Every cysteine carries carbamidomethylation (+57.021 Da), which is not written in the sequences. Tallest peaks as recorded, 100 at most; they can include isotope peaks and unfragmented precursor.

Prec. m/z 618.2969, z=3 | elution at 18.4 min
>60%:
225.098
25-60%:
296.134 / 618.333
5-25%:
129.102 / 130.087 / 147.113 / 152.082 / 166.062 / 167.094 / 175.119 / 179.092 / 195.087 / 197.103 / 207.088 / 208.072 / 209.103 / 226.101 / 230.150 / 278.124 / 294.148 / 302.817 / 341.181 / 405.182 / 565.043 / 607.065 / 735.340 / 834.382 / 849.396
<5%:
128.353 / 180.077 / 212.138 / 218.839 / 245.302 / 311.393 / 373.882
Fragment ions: 147.11 -> y1, 294.15 -> y2, 225.10 -> b2, 296.13 -> b3, 129.10 -> y1-H2O, 130.09 -> y1-NH3, 230.15 -> y2-CH4SO, 405.18 -> y3-NH3, 207.09 -> b2-H2O, 278.12 -> b3-H2O, 197.10 -> a2, 209.10 -> internal-HA, 226.10 -> b2 13C
Best match: SHAPYSHSHSGIAVQM[Oxidation]K (prob. 90%)
PTMs: oxidation on M16; Chemical formula: C79H121N25O25S; Precursor error: +0.1 ppm; Share of listed intensity explained: 54%; Bonds covered: 4 of 16; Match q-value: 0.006; Species: Proteus mirabilis

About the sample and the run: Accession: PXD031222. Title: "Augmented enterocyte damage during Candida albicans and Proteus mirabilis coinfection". Organisms in this study: Candida albicans and Proteus mirabilis HI4320. Recorded for this sample: strain: HI4320; medium: KBM cell culture medium; treatment: none (unconditioned medium); time: 5 h. The proteins underwent trypsin digestion. Instrument | Q Exactive HF.